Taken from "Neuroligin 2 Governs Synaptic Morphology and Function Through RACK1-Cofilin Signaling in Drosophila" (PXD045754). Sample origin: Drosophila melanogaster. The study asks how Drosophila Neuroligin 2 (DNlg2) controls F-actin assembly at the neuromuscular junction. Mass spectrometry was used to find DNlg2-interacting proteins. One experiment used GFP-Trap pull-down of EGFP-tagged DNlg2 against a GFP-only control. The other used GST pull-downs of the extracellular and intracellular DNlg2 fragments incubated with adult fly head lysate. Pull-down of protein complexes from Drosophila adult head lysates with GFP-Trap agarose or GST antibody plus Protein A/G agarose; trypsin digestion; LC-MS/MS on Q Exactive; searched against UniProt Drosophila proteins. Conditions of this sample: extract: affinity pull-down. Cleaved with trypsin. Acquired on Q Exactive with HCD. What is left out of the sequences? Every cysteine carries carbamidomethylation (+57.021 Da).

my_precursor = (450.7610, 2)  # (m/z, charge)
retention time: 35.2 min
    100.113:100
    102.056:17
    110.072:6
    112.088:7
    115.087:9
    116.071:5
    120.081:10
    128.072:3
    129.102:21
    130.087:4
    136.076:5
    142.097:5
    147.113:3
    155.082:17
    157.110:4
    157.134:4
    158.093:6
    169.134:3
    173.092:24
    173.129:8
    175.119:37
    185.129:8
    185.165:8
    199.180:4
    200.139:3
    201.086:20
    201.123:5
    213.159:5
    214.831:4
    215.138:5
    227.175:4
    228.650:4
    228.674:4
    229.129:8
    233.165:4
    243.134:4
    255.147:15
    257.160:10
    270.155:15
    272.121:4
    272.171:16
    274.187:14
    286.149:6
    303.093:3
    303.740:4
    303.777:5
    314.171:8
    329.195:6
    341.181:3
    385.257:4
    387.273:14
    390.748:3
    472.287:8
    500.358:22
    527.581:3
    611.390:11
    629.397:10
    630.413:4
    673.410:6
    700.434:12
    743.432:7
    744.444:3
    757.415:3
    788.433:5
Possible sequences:
* EAAELIVR, 0.99
PTMs: none
Formula: C39H69N11O13
Calculated mass: 899.5076 Da
Source protein: Phosphoglucomutase 1 (Pgm1, Q9VUY9)
Residues: 68-75
Residues the ladder does not order: E1-A2
Identified fragments: 175.119 y1+; 173.092 a2+; 500.358 y4+; 201.086 b2+; 102.056 a1+; 274.187 y2+; 387.273 y3+; 700.434 y6+; 611.390 y5-H2O+; 629.397 y5+; 257.160 y2-NH3+; 314.171 AEL internal; 112.088 imm(R-NH3); 158.093 y1-NH3+; 157.110 y1-H2O+; 272.121 b3+